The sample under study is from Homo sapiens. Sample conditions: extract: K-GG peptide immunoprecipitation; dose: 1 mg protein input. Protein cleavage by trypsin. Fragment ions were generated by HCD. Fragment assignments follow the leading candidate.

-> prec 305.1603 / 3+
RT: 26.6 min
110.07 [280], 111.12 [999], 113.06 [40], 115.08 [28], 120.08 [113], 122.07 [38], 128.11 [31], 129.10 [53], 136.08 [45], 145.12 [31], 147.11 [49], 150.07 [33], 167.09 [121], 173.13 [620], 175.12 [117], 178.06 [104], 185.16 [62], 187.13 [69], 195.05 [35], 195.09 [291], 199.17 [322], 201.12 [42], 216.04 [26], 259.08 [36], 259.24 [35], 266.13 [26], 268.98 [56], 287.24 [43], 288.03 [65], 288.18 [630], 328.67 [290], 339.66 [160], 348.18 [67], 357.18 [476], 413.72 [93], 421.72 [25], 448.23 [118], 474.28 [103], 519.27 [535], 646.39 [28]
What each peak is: 175.12 (y1+), 448.23 (y3+), 519.27 (y4+), 328.67 (y5++), 357.18 (y6++), 413.72 (y7++), 201.12 (b2+), 173.13 (a2+), 167.09 (internal-GH-CO), 195.09 (internal-GH), 266.13 (internal-GHA), 110.07 (imm H)
Putative peptide: SLGHAC[Carbamidomethyl]IR
Certainty: almost certain, 99%
PTMs: carbamidomethylation on C6; Calculated mass: 912.4600 Da; Mass error: -1.0 ppm; Matched intensity: 48%; Bond coverage: 6 of 7; Neutral mass: 912.459 Da; Order taken from the database: C6-I7